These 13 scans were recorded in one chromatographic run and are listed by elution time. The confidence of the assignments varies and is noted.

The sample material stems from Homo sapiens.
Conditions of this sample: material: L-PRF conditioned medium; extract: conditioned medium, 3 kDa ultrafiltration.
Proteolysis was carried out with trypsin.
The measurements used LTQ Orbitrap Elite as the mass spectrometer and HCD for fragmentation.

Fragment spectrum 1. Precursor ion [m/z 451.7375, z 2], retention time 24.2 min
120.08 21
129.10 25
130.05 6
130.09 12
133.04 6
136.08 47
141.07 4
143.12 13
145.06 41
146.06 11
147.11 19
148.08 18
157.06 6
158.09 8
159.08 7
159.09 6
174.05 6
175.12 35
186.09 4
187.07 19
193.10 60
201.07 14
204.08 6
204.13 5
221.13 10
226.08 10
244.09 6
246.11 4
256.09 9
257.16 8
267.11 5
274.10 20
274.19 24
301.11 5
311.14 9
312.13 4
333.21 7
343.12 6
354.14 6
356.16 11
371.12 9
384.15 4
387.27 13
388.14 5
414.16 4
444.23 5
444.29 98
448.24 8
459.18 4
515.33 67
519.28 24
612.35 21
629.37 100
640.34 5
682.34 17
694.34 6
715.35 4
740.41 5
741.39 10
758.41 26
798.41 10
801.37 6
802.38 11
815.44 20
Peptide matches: {"SGENAGLVR": 0.99}
Chemical formula: C36H63N13O14 | Mass error: -1.4 ppm | Share of listed intensity explained: 57% | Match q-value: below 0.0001 | Source protein: Inter-alpha-trypsin inhibitor heavy chain H1 (ITIH1, P19827) | Protein's organism: Homo sapiens | Peptide ends: one end was not made by the enzyme | Residues whose order the peaks leave open: none
Peak identities: 175.12 = y1; 274.19 = y2; 387.27 = y3; 444.29 = y4; 515.33 = y5; 629.37 = y6; 758.41 = y7; 815.44 = y8; 145.06 = b2; 274.10 = b3; 388.14 = b4; 459.18 = b5; 158.09 = y1-NH3; 257.16 = y2-NH3; 612.35 = y6-NH3; 740.41 = y7-H2O; 741.39 = y7-NH3; 798.41 = y8-NH3; 256.09 = b3-H2O; 371.12 = b4-NH3; 246.11 = a3; 159.08 = int. GE-CO; 186.09 = int. NA; 187.07 = int. GE; 226.08 = int. EN-H2O; 244.09 = int. EN; 301.11 = int. GEN

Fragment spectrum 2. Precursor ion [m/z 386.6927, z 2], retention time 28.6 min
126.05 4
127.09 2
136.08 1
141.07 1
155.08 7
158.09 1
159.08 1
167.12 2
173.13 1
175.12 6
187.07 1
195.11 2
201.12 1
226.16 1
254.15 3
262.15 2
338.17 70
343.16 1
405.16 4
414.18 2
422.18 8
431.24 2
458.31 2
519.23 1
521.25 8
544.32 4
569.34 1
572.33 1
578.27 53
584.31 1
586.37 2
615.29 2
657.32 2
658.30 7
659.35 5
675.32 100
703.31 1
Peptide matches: {"PPGVC(cam)SR": 0.99}
Chemical formula: C31H53N11O10S | Mass error: +1.4 ppm | Share of listed intensity explained: 89% | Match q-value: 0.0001 | Source protein: Alpha-2-antiplasmin (SERPINF2, P08697) | Protein's organism: Homo sapiens | Peptide ends: one end was not made by the enzyme | Residues whose order the peaks leave open: none
Peak identities: 175.12 = y1; 262.15 = y2; 422.18 = y3; 521.25 = y4; 578.27 = y5; 675.32 = y6; 338.17 = y6²⁺; 195.11 = b2; 158.09 = y1-NH3; 405.16 = y3-NH3; 657.32 = y6-H2O; 658.30 = y6-NH3; 167.12 = a2; 127.09 = int. PG-CO; 155.08 = int. PG; 254.15 = int. PGV; 414.18 = int. PGVC(cam)

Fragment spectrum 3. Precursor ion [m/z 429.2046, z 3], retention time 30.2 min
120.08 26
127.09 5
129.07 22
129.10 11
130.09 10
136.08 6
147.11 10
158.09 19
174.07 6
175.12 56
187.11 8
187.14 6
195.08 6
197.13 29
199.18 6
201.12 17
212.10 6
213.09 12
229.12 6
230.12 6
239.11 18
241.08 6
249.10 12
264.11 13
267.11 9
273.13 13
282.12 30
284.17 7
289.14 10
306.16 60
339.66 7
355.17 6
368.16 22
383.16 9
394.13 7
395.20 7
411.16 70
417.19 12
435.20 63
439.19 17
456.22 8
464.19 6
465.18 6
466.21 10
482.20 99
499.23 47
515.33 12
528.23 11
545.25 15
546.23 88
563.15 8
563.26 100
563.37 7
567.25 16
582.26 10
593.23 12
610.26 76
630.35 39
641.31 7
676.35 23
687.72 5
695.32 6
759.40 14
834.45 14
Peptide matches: {"(carb)-THEAQIQEMR": 0.90}
Chemical formula: C51H84N18O19S | Mass error: +3.0 ppm | Share of listed intensity explained: 64% | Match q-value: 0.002 | Source protein: Myosin-9 (MYH9, P35579) | Protein's organism: Homo sapiens | Residues whose order the peaks leave open: T1-H2
Peak identities: 175.12 = y1; 306.16 = y2; 435.20 = y3; 563.26 = y4; 676.35 = y5; 282.12 = b2; 411.16 = b3; 482.20 = b4; 610.26 = b5; 158.09 = y1-NH3; 289.14 = y2-NH3; 417.19 = y3-H2O; 545.25 = y4-H2O; 546.23 = y4-NH3; 273.13 = y4-H2O²⁺; 264.11 = b2-H2O; 464.19 = b4-H2O; 593.23 = b5-NH3; 383.16 = a3; 582.26 = a5; 239.11 = int. HE-CO; 249.10 = int. HE-H2O; 267.11 = int. HE; 466.21 = int. HEAQ

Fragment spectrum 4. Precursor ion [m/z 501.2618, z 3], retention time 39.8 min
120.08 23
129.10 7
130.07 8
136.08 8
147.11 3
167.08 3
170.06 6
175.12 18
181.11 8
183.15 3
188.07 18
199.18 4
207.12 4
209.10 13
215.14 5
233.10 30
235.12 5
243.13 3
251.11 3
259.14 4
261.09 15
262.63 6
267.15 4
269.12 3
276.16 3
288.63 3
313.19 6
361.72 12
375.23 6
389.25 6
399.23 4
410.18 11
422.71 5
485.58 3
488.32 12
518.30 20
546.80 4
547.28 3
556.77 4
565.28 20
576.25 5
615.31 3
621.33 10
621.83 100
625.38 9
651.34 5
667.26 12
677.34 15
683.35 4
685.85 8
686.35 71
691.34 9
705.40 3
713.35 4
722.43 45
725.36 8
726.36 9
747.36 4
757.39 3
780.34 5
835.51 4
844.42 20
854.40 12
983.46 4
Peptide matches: {"HAGSGPC(cam)LPHLLSR": 0.99}
Chemical formula: C64H104N22O18S | Mass error: +1.1 ppm | Share of listed intensity explained: 24% | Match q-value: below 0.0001 | Source protein: Alpha-2-antiplasmin (SERPINF2, P08697) | Protein's organism: Homo sapiens | Peptide ends: one end was not made by the enzyme | Residues whose order the peaks leave open: H1-A2, G3-G5, P6-C7, L12-S13
Peak identities: 175.12 = y1; 375.23 = y3; 488.32 = y4; 625.38 = y5; 313.19 = y5²⁺; 722.43 = y6; 361.72 = y6²⁺; 835.51 = y7; 546.80 = y9²⁺; 209.10 = b2; 410.18 = b5; 667.26 = b7; 780.34 = b8; 705.40 = y6-NH3; 181.11 = a2

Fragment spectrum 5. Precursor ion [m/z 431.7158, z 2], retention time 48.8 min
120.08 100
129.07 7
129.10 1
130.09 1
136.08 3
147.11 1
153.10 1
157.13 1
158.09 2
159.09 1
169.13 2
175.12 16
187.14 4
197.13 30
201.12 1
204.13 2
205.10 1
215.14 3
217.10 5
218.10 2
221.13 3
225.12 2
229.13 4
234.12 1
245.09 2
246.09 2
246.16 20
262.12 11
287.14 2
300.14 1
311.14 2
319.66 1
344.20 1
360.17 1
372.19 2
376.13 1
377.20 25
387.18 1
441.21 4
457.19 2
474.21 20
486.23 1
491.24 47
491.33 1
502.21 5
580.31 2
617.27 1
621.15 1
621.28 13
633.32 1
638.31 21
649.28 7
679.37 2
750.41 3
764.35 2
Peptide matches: {"(pyro)-EIFNMAR": 0.75}
Peak identities: 175.12 = y1; 246.16 = y2; 377.20 = y3; 491.24 = y4; 638.31 = y5; 319.66 = y5²⁺; 225.12 = b2; 372.19 = b3; 486.23 = b4; 617.27 = b5; 158.09 = y1-NH3; 229.13 = y2-NH3; 360.17 = y3-NH3; 474.21 = y4-NH3; 621.28 = y5-NH3; 311.14 = y5-NH3²⁺; 197.13 = a2; 344.20 = a3; 218.10 = int. NM-CO; 234.12 = int. FN-CO; 246.09 = int. NM; 262.12 = int. FN; 120.08 = Imm-F

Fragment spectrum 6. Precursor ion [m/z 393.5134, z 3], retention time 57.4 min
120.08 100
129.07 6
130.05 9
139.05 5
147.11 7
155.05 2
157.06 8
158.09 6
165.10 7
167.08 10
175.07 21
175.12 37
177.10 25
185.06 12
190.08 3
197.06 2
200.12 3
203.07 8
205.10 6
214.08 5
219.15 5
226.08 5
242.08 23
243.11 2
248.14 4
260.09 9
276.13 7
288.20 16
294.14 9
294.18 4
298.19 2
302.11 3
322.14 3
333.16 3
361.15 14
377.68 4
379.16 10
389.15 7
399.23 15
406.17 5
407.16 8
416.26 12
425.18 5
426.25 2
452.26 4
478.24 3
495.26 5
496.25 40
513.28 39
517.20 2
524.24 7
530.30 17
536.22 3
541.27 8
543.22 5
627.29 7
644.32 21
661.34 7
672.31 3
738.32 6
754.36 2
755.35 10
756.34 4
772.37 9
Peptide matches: no peptide assigned

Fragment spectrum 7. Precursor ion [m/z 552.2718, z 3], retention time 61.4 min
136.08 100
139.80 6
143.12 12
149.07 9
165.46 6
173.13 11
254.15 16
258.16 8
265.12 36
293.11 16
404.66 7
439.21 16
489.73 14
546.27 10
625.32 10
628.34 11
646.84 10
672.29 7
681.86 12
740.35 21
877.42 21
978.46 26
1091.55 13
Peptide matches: {"YEASILTHDSSIRY": 0.90}
Chemical formula: C73H111N19O25 | Mass error: -3.8 ppm | Share of listed intensity explained: 74% | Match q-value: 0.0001 | Source protein: Fibrinogen gamma chain (FGG, P02679) | Protein's organism: Homo sapiens | Peptide ends: one end was not made by the enzyme | Residues whose order the peaks leave open: Y1-E2, A3-I5, S10-Y14
Peak identities: 625.32 = y5; 740.35 = y6; 877.42 = y7; 439.21 = y7²⁺; 978.46 = y8; 489.73 = y8²⁺; 1091.55 = y9; 546.27 = y9²⁺; 681.86 = y12²⁺; 293.11 = b2; 265.12 = a2; 136.08 = Imm-Y

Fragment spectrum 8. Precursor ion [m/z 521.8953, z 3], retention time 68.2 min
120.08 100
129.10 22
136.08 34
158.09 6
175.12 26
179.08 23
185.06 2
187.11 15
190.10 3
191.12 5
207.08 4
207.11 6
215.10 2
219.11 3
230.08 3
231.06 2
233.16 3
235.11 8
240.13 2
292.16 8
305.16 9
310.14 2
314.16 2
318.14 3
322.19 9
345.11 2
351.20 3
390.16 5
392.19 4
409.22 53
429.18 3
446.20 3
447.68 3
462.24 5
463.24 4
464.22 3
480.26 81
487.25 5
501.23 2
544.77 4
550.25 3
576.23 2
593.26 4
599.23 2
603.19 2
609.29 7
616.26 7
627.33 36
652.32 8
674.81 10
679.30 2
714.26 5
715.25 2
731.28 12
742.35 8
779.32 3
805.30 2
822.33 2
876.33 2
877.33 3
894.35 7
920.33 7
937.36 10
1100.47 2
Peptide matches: {"(carb)-YKEENDDFASFR": 0.90}
Chemical formula: C68H94N18O25 | Mass error: +0.2 ppm | Share of listed intensity explained: 75% | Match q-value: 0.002 | Source protein: Histidine-rich glycoprotein (HRG, P04196) | Protein's organism: Homo sapiens | Residues whose order the peaks leave open: K2-E3, N5-D6
Peak identities: 175.12 = y1; 322.19 = y2; 409.22 = y3; 480.26 = y4; 627.33 = y5; 314.16 = y5²⁺; 742.35 = y6; 1100.47 = y9; 679.30 = y11²⁺; 207.08 = b1; 464.22 = b3; 593.26 = b4; 822.33 = b6; 937.36 = b7; 158.09 = y1-NH3; 305.16 = y2-NH3; 392.19 = y3-NH3; 462.24 = y4-H2O; 463.24 = y4-NH3; 318.14 = b2-NH3; 446.20 = b3-H2O; 576.23 = b4-NH3; 805.30 = b6-NH3; 920.33 = b7-NH3; 179.08 = a1; 191.12 = int. FA-CO; 207.11 = int. SF-CO; 219.11 = int. FA; 230.08 = int. ND; 231.06 = int. DD; 235.11 = int. SF; 345.11 = int. NDD; 501.23 = int. KEEN; 120.08 = Imm-F; 136.08 = Imm-Y

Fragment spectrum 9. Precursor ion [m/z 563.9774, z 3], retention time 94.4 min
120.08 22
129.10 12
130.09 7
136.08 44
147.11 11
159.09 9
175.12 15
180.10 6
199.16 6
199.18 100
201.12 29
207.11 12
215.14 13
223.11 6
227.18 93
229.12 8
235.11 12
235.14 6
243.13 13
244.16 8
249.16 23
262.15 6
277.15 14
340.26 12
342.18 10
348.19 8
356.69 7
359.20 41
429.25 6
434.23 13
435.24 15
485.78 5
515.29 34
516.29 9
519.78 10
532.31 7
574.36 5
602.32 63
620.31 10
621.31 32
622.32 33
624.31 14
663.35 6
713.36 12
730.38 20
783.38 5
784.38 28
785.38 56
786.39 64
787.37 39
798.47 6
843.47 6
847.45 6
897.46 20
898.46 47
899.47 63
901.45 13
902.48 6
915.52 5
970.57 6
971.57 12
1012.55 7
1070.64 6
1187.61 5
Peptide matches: {"LLIYAASS(fo)LQSGVPSR": 0.45, "LLIYAAS(fo)SLQSGVPSR": 0.45}
Peak identities under the best match: 175.12 = y1; 262.15 = y2; 359.20 = y3; 180.10 = y3²⁺; 515.29 = y5; 602.32 = y6; 730.38 = y7; 843.47 = y8; 1187.61 = y12; 227.18 = b2; 340.26 = b3; 574.36 = b5; 847.45 = b8; 342.18 = y3-NH3; 713.36 = y7-NH3; 356.69 = y7-H2O²⁺; 199.18 = a2; 348.19 = int. IYA; 136.08 = Imm-Y

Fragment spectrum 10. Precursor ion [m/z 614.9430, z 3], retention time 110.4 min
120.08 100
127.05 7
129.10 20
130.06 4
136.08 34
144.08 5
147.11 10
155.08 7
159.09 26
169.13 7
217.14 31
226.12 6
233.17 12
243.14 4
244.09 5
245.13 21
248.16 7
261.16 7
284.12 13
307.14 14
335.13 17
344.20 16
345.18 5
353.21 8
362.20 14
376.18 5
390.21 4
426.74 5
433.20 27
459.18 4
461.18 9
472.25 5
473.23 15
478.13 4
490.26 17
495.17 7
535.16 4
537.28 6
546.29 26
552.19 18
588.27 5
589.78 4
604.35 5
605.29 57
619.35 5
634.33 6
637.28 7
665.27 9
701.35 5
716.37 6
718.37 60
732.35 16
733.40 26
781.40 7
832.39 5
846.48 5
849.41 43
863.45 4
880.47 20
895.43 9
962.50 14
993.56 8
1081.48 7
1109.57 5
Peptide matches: {"(cam)-NYC(cam)GLPGEYWLGNDK": 0.70}
Peak identities: 147.11 = y1; 376.18 = y3; 433.20 = y4; 546.29 = y5; 895.43 = y7; 1081.48 = y9; 589.78 = y10²⁺; 335.13 = b2; 495.17 = b3; 552.19 = b4; 665.27 = b5; 129.10 = y1-H2O; 478.13 = b3-NH3; 535.16 = b4-NH3; 144.08 = a1; 307.14 = a2; 637.28 = a5; 284.12 = int. PGE; 136.08 = Imm-Y; 159.09 = Imm-W

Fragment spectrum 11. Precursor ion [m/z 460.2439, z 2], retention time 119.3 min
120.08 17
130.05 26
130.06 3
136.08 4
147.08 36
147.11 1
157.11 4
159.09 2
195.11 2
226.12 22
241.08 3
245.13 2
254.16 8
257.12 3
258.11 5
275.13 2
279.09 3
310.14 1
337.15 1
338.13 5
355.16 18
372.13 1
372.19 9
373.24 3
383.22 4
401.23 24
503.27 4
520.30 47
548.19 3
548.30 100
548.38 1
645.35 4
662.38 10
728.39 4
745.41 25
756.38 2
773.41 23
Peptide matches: {"RPFFPQQ": 0.99}
Chemical formula: C44H62N12O10 | Mass error: +2.2 ppm | Share of listed intensity explained: 88% | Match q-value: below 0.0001 | Source protein: Fibrinogen beta chain (FGB, P02675) | Protein's organism: Homo sapiens | Peptide ends: one end was not made by the enzyme | Residues whose order the peaks leave open: R1-P2
Peak identities: 147.08 = y1; 275.13 = y2; 372.19 = y3; 254.16 = b2; 401.23 = b3; 548.30 = b4; 645.35 = b5; 773.41 = b6; 130.05 = y1-NH3; 257.12 = y2-H2O; 258.11 = y2-NH3; 355.16 = y3-NH3; 383.22 = b3-H2O; 756.38 = b6-NH3; 373.24 = a3; 520.30 = a4; 745.41 = a6; 226.12 = int. PQ; 245.13 = int. PF; 120.08 = Imm-F

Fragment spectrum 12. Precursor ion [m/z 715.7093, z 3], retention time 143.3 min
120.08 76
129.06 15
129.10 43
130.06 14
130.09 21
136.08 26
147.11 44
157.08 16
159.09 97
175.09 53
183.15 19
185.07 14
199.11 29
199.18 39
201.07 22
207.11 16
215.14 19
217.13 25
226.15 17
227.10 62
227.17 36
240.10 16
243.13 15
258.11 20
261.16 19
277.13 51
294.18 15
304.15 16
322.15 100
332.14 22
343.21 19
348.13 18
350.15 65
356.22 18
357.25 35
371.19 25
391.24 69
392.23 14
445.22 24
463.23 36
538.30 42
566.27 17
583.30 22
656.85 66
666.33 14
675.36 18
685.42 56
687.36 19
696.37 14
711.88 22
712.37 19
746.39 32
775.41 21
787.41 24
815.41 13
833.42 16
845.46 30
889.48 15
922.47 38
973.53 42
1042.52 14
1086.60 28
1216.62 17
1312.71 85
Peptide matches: {"W(ox)FLLEQPEIQVAHFPFK": 0.75}
Peak identities: 147.11 = y1; 294.18 = y2; 391.24 = y3; 538.30 = y4; 675.36 = y5; 746.39 = y6; 845.46 = y7; 973.53 = y8; 1086.60 = y9; 1312.71 = y11; 656.85 = y11²⁺; 350.15 = b2; 463.23 = b3; 833.42 = b6; 129.10 = y1-H2O; 130.09 = y1-NH3; 711.88 = y12-H2O²⁺; 712.37 = y12-NH3²⁺; 889.48 = y15-H2O²⁺; 332.14 = b2-H2O; 445.22 = b3-H2O; 687.36 = b5-H2O; 815.41 = b6-H2O; 175.09 = a1; 322.15 = a2; 199.11 = int. PE-CO; 199.18 = int. LL-CO; 215.14 = int. LE-CO; 227.10 = int. PE; 227.17 = int. LL; 240.10 = int. EQ-H2O; 243.13 = int. LE; 258.11 = int. EQ; 261.16 = int. FL; 356.22 = int. LLE; 120.08 = Imm-F; 159.09 = Imm-W

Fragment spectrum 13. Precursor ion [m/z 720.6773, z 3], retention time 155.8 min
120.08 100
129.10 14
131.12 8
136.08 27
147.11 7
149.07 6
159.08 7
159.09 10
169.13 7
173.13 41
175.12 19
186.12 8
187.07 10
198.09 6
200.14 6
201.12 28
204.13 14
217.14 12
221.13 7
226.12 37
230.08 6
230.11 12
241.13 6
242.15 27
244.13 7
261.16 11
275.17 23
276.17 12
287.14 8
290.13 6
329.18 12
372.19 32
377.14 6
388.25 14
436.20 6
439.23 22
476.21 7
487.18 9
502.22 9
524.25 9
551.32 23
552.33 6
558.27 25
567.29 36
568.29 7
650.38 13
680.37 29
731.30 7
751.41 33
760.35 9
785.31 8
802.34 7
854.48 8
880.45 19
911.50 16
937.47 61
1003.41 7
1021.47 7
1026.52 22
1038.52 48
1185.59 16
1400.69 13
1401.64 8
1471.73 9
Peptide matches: {"(carb)-SLQWMAGGTFTGEALQYTR": 0.85}
Chemical formula: C95H142N26O30S | Mass error: -0.2 ppm | Share of listed intensity explained: 58% | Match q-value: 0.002 | Source protein: Collagen alpha-1(VI) chain (COL6A1, P12109) | Protein's organism: Homo sapiens | Residues whose order the peaks leave open: S1-L2, G7-T9
Peak identities: 175.12 = y1; 276.17 = y2; 439.23 = y3; 567.29 = y4; 680.37 = y5; 751.41 = y6; 880.45 = y7; 937.47 = y8; 1038.52 = y9; 1185.59 = y10; 1400.69 = y13; 1471.73 = y14; 244.13 = b2; 372.19 = b3; 558.27 = b4; 760.35 = b6; 226.12 = b2-H2O; 159.08 = int. GT; 187.07 = int. GE; 242.15 = int. LQ; 120.08 = Imm-F; 136.08 = Imm-Y; 159.09 = Imm-W